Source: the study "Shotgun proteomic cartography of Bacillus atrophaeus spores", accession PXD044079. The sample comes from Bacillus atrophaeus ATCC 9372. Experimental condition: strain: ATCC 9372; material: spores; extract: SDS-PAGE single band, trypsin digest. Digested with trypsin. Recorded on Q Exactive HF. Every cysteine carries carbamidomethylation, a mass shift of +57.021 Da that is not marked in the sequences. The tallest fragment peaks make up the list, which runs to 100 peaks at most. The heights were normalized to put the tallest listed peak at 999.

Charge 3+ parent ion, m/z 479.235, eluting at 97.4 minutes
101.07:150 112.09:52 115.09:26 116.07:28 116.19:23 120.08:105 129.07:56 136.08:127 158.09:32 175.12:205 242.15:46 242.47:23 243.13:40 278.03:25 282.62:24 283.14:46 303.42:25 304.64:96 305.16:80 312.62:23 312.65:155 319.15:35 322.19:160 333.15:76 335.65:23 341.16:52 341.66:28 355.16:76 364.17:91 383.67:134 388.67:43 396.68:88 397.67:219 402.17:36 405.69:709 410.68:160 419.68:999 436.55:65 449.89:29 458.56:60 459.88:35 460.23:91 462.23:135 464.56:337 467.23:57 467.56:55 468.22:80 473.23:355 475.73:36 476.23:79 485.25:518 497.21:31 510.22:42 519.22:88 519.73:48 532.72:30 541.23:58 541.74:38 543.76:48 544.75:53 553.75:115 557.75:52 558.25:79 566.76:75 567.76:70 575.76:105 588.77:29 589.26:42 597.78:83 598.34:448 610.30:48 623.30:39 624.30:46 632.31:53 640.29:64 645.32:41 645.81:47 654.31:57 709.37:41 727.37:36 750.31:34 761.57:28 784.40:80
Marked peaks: nothing assigned
Best candidate: none found
Neutral mass: 1434.683 Da